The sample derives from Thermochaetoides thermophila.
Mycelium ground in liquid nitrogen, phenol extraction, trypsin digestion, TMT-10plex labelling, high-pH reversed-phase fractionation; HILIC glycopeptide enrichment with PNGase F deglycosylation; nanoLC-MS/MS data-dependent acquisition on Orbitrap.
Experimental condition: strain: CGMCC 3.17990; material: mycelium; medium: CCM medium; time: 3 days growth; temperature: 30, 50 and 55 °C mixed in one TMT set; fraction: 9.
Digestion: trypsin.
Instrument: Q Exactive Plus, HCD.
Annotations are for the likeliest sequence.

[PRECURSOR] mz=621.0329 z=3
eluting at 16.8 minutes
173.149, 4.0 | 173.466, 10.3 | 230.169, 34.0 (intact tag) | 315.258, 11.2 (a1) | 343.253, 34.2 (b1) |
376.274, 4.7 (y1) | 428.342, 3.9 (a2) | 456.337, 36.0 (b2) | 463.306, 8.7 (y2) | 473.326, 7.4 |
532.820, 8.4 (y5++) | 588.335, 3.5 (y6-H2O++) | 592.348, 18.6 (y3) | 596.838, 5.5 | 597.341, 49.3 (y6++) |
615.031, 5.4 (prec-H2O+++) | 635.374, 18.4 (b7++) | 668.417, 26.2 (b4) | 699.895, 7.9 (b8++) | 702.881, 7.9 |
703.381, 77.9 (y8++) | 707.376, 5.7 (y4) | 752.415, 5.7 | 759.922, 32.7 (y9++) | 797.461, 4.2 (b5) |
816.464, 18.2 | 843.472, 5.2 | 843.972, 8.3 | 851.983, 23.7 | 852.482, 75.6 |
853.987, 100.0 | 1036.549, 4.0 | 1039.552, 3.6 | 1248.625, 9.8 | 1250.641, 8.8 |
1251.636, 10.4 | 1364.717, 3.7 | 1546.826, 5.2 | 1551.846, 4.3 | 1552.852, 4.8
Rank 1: [+229.1629]-IIPDEK[+229.1629]DESK[+229.1629] [99%]
PTMs: a TMT 6/10/11-plex tag on the N-terminus, a TMT 6/10/11-plex tag on K6 and a TMT 6/10/11-plex tag on K10
Theoretical neutral mass: 1860.0813 Da
Cleavages seen: 8 of 9
Source protein: 26S proteasome regulatory subunit 7 homolog (CTHT_0054470, G0SBR1)
Neutral mass: 1860.077 Da